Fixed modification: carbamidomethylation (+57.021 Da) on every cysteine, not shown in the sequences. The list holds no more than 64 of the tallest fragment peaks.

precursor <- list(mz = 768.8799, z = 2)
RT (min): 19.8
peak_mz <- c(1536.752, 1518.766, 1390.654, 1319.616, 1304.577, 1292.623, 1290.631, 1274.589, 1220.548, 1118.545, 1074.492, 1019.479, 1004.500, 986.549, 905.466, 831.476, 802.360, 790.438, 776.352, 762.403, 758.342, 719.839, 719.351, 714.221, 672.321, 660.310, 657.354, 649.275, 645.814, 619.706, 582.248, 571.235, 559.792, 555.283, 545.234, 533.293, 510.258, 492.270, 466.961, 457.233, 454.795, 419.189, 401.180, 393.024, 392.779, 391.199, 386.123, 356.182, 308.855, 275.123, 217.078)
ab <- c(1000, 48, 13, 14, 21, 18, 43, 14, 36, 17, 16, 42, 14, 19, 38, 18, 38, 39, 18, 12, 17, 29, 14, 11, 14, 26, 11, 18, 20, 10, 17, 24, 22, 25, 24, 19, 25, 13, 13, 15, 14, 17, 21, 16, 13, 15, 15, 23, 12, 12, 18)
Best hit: VFGDVNDKESEVAK
How sure: secure
Other candidates: none
Modified residues: none
Precursor mass error: -1.0 ppm
Neutral mass: 1535.745 Da
Peptide ends: one end was not made by the enzyme
Peak identities: a4 391.199 | b4-H2O 401.180 | b4 419.189 | y9(2+) 510.258 | y5 533.293 | y10(2+) 559.792 | y12(2+) 645.814 | b12(2+) 660.310 | y13(2+) 719.351 | y7 790.438 | y8 905.466 | b10-NH3 1074.492 | b11 1220.548 | y12 1290.631 | b12 1319.616 | b13 1390.654 | precursor 1536.752

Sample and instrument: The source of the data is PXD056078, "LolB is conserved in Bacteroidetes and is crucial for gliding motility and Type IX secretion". This sample is of Flavobacterium johnsoniae origin. Proteins were proteolysed with trypsin. For these measurements the instrument was timsTOF Pro.